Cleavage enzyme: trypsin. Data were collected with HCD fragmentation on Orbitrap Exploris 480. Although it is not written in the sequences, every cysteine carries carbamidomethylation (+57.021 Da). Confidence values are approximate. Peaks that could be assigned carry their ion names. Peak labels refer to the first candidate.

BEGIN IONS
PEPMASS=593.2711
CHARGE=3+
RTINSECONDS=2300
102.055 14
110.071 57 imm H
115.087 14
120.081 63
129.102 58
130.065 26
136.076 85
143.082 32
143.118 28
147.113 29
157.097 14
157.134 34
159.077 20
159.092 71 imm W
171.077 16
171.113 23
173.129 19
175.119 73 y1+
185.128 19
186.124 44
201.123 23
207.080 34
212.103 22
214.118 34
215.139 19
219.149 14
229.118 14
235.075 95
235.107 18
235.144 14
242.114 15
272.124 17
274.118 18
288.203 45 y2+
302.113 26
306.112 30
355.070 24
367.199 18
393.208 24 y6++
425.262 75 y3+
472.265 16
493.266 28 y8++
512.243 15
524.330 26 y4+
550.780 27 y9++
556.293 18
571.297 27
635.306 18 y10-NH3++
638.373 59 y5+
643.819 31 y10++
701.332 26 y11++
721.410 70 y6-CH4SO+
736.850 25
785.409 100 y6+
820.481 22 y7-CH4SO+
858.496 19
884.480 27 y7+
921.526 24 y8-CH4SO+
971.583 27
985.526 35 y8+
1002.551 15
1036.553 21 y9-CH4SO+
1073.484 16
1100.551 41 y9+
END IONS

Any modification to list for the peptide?
Reportable modification: yes; oxidation on M10.

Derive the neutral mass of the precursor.
A neutral mass of 1776.791 Da follows from (m/z − 1.00728) × 3.

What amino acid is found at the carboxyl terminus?
Arginine, symbol R.

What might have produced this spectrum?
MSASDWDTVM(ox)NVHLR (98%)

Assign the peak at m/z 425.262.
You are looking at y3+ at m/z 425.262, which corresponds to the last 3 residues (HLR), charge 1+.

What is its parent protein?
3-oxoacyl-ACP reductase (ScoT_58330, A0AA37C451, Streptomyces albidoflavus), residues 102 to 116 (not unique: other genes encoding it, 2).

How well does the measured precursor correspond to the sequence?
theoretical_mz=593.2714; error=-0.5 ppm.

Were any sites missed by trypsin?
There are none.